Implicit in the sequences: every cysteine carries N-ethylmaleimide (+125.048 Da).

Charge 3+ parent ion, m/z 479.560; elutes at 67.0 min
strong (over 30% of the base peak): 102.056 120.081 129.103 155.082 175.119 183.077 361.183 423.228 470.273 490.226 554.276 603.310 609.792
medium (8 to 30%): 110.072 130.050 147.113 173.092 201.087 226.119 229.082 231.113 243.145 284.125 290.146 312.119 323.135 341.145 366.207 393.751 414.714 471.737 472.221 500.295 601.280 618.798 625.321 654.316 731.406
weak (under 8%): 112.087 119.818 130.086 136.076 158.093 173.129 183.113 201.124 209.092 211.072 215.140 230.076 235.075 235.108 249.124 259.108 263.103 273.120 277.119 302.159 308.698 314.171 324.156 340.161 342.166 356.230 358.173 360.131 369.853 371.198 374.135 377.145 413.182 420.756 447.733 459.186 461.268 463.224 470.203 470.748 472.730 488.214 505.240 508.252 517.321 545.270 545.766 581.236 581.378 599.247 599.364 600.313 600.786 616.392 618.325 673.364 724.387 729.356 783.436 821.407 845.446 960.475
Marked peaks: 175.119 is y1, 290.146 is y2, 361.183 is y3, 490.226 is y4, 603.310 is y5, 302.159 is y5^2, 731.406 is y6, 366.207 is y6^2, 845.446 is y7, 423.228 is y7^2, 960.475 is y8, 554.276 is y9^2, 369.853 is y9^3, 618.798 is y10^2, 654.316 is y11^2, 201.087 is b2, 158.093 is y1-NH3, 273.120 is y2-NH3, 472.221 is y4-H2O, 414.714 is y7-NH3^2, 471.737 is y8-H2O^2, 545.270 is y9-H2O^2, 545.766 is y9-NH3^2, 609.792 is y10-H2O^2, 183.077 is b2-H2O, 312.119 is b3-H2O, 459.186 is b4-H2O, 102.056 is a1, 173.092 is a2, 230.076 is int(DN), 235.108 is int(FD-CO), 243.145 is int(NK), 249.124 is int(EF-CO), 259.108 is int(EF-H2O), 263.103 is int(FD), 277.119 is int(EF), 314.171 is int(IEA), 356.230 is int(NKI), 358.173 is int(DNK), 377.145 is int(FDN), 505.240 is int(FDNK), 112.087 is immonium R-NH3, 120.081 is immonium F
Best match: EAEFDNKIEADR (confidence 0.99)
Formula: C60H93N17O24
Monoisotopic mass: 1435.6579 Da
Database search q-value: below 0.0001
Source protein: Chromatin-remodeling complex ATPase chain Iswi (Iswi, Q24368)
Protein positions: 32-43
Organism: Drosophila melanogaster
Measured neutral mass: 1435.658 Da
Residues the ladder does not order: none

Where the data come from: Sample source (organism): Drosophila melanogaster. Recorded for this sample: strain: S2R+; material: cells; genotype: control knockdown (lacZ dsRNA). Enzyme: trypsin. Acquisition: HCD on Q Exactive Plus.